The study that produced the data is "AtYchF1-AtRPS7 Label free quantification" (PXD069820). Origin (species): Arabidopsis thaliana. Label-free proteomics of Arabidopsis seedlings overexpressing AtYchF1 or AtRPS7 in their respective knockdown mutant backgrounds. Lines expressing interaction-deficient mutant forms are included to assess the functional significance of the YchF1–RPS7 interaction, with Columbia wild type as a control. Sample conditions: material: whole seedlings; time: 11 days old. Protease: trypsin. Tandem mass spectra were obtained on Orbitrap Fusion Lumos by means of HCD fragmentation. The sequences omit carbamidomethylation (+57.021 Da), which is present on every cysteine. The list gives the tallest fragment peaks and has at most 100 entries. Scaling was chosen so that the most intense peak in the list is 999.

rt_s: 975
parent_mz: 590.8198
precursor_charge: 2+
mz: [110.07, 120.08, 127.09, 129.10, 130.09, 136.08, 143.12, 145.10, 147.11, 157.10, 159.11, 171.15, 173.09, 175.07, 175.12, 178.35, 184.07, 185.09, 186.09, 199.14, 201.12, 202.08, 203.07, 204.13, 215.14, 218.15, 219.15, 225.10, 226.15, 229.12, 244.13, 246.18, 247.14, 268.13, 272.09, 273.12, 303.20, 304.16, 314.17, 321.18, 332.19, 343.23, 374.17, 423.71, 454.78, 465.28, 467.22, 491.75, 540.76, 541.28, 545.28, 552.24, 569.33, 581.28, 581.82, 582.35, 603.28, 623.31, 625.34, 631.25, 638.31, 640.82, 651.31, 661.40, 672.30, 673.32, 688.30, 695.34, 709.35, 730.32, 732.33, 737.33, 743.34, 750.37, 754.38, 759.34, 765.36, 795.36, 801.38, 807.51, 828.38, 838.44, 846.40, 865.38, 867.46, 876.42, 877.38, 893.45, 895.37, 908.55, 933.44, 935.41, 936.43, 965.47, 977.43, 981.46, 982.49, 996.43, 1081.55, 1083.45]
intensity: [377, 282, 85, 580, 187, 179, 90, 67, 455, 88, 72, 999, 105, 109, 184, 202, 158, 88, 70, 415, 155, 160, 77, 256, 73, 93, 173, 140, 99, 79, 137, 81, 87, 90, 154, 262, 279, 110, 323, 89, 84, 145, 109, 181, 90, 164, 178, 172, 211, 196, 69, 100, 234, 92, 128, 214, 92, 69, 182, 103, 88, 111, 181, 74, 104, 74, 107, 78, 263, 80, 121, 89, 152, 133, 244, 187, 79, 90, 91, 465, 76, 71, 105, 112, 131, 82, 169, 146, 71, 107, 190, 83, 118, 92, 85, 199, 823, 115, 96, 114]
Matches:
1. VVDIEGHVNKA, 0.99
PTMs: none; Monoisotopic mass: 1179.6248 Da; Error: +0.2 ppm; Matched intensity: 28%; Backbone bonds with an ion: 8 of 10; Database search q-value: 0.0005; Measured neutral mass: 1179.625 Da; Specificity: one end was not made by the enzyme; Order not fixed by the main ion series: G6-H7, K10-A11
Peak labels:
y2 218.15
y3 332.19
y6 625.34
y7 754.38
y8 867.46
y9 982.49
y9++ 491.75
y10 1081.55
y10++ 541.28
b2 199.14
b3 314.17
b7 750.37
y2-NH3 201.12
y9-NH3 965.47
a2 171.15
prec-H2O++ 581.82
immonium H 110.07